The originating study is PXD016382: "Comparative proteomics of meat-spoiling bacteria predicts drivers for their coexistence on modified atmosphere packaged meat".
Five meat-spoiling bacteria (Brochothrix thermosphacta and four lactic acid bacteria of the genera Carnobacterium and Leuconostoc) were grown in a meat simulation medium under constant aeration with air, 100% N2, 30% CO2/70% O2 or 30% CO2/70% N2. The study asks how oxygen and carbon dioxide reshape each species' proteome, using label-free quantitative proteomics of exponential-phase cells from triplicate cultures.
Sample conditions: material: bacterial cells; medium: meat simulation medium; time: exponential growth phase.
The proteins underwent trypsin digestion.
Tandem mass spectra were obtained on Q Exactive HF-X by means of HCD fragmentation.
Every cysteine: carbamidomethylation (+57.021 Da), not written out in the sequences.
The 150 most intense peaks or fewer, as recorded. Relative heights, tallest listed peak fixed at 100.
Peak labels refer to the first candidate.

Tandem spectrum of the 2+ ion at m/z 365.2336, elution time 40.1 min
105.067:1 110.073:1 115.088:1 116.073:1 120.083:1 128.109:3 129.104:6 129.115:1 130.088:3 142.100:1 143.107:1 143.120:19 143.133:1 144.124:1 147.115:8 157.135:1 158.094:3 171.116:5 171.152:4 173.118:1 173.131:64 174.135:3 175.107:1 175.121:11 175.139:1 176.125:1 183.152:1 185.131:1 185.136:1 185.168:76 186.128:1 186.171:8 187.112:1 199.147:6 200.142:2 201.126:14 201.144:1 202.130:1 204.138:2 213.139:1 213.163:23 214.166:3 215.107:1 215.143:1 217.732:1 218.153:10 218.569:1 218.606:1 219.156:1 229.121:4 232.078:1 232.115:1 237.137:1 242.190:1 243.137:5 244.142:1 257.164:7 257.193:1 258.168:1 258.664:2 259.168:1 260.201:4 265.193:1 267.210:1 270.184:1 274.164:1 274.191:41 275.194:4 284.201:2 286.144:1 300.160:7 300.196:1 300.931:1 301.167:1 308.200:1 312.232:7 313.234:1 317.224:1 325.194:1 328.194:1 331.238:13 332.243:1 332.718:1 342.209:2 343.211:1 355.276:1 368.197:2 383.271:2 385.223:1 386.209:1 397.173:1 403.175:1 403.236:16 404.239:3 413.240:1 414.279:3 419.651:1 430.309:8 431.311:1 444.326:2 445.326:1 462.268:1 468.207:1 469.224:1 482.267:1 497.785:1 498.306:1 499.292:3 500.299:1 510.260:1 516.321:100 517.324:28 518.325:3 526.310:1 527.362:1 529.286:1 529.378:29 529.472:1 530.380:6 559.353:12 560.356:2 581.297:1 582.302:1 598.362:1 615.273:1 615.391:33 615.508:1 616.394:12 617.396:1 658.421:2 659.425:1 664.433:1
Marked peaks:
y1: 147.115
y2: 260.201
y3: 331.238
y4: 444.326
y5: 559.353
y6: 658.421
b2: 171.116
b3: 286.144
y1-H2O: 129.104
y1-NH3: 130.088
y2-H2O: 242.190
a2: 143.120
a2+i: 144.124
y3+i: 332.243
y4+i: 445.326
y5+i: 560.356
y6+i: 659.425
First choice: AVDLALK, moderate, 70%; or AVELGLK, very low, 20%
Observed mass: 728.453 Da